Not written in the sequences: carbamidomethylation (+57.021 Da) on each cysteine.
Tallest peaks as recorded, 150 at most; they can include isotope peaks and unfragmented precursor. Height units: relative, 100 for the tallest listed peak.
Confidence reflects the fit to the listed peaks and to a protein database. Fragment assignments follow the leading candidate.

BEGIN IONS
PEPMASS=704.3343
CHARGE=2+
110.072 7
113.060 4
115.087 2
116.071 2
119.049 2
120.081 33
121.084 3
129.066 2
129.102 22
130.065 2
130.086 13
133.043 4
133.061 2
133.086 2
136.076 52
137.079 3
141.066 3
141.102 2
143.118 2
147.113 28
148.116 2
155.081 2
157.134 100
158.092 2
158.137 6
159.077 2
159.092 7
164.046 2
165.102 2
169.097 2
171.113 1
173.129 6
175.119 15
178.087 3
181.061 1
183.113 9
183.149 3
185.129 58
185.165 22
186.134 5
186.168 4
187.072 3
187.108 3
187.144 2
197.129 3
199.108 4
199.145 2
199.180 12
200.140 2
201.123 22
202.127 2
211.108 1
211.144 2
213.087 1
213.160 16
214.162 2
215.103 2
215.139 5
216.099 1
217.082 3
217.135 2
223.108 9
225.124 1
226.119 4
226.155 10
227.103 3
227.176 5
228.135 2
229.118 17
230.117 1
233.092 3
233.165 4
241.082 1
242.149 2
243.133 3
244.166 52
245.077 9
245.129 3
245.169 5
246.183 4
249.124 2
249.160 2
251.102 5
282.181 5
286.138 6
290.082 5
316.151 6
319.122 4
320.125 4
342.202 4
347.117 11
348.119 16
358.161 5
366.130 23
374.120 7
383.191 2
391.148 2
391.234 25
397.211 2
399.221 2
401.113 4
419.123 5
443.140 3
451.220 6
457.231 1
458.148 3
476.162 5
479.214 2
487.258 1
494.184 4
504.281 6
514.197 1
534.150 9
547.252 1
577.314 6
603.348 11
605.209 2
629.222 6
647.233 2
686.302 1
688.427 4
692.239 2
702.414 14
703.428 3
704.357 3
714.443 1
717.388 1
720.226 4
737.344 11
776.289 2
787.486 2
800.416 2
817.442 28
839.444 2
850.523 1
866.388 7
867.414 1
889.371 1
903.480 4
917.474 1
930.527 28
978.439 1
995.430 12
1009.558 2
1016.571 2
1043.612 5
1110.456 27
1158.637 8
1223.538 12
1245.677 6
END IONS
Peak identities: 147.113 y1+, 244.166 y2+, 391.234 y3+, 577.314 y4+, 737.344 y5+, 866.388 y6+, 995.430 y7+, 1110.456 y8+, 1223.538 y9+, 185.129 b2+, 129.102 y1-H2O+, 130.086 y1-NH3+, 226.155 y2-H2O+, 157.134 a2+, 342.202 int. LLD, 358.161 int. LDE, 374.120 int. DEE, 401.113 int. EEC-H2O, 419.123 int. EEC, 458.148 int. ECW-H2O, 476.162 int. ECW, 494.184 int. CWF, 534.150 int. DEEC, 120.081 imm. F, 133.043 imm. C(cam), 159.092 imm. W, 121.084 imm. F isotope, 148.116 y1+ isotope, 158.137 a2+ isotope, 186.134 b2+ isotope, 245.169 y2+ isotope
Proposed peptide: ALLDEECWFPK
Certainty: very strong
Precursor error: +0.0 ppm
Explained intensity: 45%
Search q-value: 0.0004
Specificity: one end was not made by the enzyme
Residues the ladder does not order: A1-L2

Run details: The study's record names Spodoptera frugiperda and Trichoplusia ni. Experimental condition: strain: Sf21; material: cells; extract: tryptic peptides, high pH reversed-phase prefractionated; method: MaxQuant Andromeda peak list, HCD FTMS. The digest was prepared with trypsin. Multiply charged fragments may be listed at their singly charged m/z, since the data were charge-deconvoluted.